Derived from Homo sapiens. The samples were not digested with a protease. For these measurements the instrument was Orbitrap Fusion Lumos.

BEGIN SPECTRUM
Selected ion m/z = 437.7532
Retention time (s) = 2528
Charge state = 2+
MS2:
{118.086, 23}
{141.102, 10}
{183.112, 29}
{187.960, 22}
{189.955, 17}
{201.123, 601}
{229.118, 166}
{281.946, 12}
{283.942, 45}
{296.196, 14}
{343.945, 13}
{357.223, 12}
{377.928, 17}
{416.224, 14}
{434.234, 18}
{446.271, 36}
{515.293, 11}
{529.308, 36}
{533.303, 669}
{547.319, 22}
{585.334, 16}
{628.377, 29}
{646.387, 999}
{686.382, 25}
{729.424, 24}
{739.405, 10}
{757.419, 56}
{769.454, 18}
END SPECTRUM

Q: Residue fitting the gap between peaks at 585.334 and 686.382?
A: The gap equals 101.048 and corresponds to threonine (T), which has a residue mass of 101.048.

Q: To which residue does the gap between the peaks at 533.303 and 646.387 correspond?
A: Between the peaks lies a gap of 113.084, matching leucine or isoleucine (L/I), for which the residue mass is 113.084.

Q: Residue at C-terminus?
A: That is valine (V).

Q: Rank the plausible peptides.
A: DLISRTAV - fairly confident; else DLLSRTAV - doubtful
I/L variants: identical fragment masses.

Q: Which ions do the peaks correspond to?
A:
118.086 → y1
446.271 → y4
533.303 → y5
646.387 → y6
229.118 → b2
585.334 → b5
686.382 → b6
757.419 → b7
515.293 → y5-H2O
628.377 → y6-H2O
739.405 → b7-H2O
201.123 → a2
729.424 → a7
357.223 → int ISR
416.224 → int SRTA

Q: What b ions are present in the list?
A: b2, b5, b6 and b7.

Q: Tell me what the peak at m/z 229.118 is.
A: The peak at m/z 229.118 is assigned to b2, which represents the first 2 residues (DL), charge 1+.

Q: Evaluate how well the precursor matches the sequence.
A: The mass error is -0.2 ppm, as the calculated m/z is 437.7533.

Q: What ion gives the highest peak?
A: m/z 646.387 is identified as y6, representing the last 6 residues (ISRTAV), charge 1+.